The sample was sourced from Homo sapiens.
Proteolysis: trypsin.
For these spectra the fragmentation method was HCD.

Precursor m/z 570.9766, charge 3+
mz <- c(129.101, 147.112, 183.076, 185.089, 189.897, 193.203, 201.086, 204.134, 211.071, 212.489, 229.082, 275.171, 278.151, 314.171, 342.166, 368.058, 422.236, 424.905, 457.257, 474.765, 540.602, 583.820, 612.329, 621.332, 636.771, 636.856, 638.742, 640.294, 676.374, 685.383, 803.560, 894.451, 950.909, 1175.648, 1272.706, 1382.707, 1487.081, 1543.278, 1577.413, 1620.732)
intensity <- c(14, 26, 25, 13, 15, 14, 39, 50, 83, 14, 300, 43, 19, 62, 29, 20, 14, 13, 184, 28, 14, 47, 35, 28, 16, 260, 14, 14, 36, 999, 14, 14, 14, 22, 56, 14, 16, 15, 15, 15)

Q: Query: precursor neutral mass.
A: Neutral mass = 3 × (m/z − 1.00728) = 1709.908 Da.

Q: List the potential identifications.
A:
* [Acetyl]-EGIPPDQQRLIFAGK [secure, 99%]

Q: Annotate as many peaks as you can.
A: 147.112 -> y1+; 204.134 -> y2+; 275.171 -> y3+; 422.236 -> y4+; 1175.648 -> y10+; 1272.706 -> y11+; 636.856 -> y11++; 685.383 -> y12++; 457.257 -> y12+++; 229.082 -> b2+; 342.166 -> b3+; 129.101 -> y1-H2O+; 676.374 -> y12-H2O++; 211.071 -> b2-H2O+; 201.086 -> a2+; 314.171 -> a3+